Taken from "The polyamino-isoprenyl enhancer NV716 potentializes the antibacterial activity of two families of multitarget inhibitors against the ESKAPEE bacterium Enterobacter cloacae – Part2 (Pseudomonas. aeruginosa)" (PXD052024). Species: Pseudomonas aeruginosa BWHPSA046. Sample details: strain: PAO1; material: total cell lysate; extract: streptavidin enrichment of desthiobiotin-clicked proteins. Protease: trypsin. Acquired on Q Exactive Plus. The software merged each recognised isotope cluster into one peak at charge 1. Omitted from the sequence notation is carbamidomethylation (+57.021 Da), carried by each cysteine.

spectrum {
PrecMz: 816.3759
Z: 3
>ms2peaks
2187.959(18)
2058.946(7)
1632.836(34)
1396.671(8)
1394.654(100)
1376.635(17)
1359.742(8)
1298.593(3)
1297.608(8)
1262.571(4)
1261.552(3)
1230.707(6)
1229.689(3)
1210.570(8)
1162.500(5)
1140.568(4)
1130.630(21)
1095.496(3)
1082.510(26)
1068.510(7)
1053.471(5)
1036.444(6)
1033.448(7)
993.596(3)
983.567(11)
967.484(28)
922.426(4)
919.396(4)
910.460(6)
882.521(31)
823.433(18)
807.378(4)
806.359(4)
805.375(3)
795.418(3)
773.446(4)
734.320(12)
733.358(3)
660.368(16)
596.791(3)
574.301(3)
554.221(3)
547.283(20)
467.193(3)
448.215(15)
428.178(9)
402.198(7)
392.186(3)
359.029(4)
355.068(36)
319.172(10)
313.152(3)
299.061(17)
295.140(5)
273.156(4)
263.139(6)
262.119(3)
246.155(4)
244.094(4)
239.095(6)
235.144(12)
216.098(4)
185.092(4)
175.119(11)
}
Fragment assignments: 175.12 y1 +R | 319.17 y3 +SG | 448.22 y4 +E | 547.28 y5 +V | 660.37 y6 +L | 823.43 y7 +Y | 910.46 y8 +S | 967.48 y9 +G | 1082.51 y10 +D | 1210.57 y11 +Q | 1297.61 y12 +S | 1394.65 y13 +P | 262.12 b2 +FN | 1053.47 b10 | 216.10 y4-NH3 2+ | 1376.64 y13-H2O | 1036.44 b10-NH3 | 185.09 int(PS) | 244.09 int(QD) | 295.14 int(PSQ-H2O) | 313.15 int(PSQ) | 428.18 int(PSQD)
Possible peptides: {"FNSYAAQDGVPSQDGSYLVESGR": "firm"}
PTMs: none
Elemental formula: C105H155N29O39
Monoisotopic mass: 2446.1037 Da